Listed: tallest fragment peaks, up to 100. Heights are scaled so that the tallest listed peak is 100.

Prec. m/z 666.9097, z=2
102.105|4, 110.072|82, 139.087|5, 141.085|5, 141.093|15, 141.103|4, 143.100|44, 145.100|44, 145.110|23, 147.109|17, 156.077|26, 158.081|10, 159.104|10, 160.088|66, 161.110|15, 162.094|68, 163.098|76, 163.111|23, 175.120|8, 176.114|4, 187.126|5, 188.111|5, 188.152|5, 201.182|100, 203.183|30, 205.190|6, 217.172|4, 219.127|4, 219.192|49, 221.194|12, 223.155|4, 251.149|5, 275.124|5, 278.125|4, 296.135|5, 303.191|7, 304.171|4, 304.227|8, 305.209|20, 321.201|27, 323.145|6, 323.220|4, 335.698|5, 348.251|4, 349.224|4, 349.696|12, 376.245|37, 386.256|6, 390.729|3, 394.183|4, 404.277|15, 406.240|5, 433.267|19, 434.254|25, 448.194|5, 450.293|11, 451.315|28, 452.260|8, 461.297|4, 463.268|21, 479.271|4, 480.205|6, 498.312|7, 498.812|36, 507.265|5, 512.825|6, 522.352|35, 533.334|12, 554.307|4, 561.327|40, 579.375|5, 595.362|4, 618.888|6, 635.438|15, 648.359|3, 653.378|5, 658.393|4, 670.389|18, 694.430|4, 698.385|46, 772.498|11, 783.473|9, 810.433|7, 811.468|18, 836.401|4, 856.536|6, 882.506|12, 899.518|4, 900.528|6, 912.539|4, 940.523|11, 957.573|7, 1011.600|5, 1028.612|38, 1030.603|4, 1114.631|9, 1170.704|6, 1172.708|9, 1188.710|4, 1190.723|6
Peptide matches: {"[iTRAQ8plex]-AGQHIAK[iTRAQ8plex]": 0.98}
Modified residues: an iTRAQ 8-plex tag on the N-terminus and an iTRAQ 8-plex tag on K7
Formula: C45[13C]14H101N17[15N]2O15
Theoretical neutral mass: 1331.8135 Da
Bonds covered: 6 of 6
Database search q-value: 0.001
Neutral mass: 1331.805 Da
Ions assigned:
451.315: y1
522.352: y2
635.438: y3
772.498: y4
957.573: y6
376.245: b1
433.267: b2
561.327: b3
698.385: b4
349.696: b4^2+
811.468: b5
406.240: b5^2+
882.506: b6
348.251: a1
533.334: a3
670.389: a4
783.473: a5
658.393: p-NH3^2+
323.145: internal-GQH
110.072: immonium H
305.209: cleaved tag

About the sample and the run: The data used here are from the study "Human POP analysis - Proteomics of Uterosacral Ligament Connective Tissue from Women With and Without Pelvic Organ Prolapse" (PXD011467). Sample species: Homo sapiens. Sample conditions: material: uterosacral ligament connective tissue. Cleavage enzyme: trypsin. The instrument in this experiment was Q Exactive.